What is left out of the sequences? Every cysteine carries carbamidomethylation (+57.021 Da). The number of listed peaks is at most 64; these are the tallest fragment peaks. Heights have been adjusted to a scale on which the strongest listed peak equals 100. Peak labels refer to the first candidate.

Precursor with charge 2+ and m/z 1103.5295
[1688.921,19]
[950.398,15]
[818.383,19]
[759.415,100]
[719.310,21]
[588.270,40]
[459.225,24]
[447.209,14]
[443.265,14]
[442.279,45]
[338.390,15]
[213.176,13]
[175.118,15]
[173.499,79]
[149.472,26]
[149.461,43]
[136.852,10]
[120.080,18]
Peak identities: 175.12 (y1); 442.28 (y4); 759.42 (y7); 459.23 (b4); 588.27 (b5); 719.31 (b6); 818.38 (b7); 120.08 (Imm-F)
Match: [Gln->pyro-Glu]-QSLFEMVSELQGDPGYPLGR [0.90]
Modifications: cyclisation to pyroglutamate on the N-terminus
Mass error: +1.5 ppm
Matched intensity: 53%
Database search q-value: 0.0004
Protein: Integrin alpha-L (Itgal, P24063)
Position in protein: 499-518
Order not fixed by the main ion series: Q1-F4, S8-D13, P14-Y16, P17-G19

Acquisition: The sample originates from Mus musculus. Cleavage enzyme: trypsin. Acquisition: HCD on Orbitrap Fusion Lumos.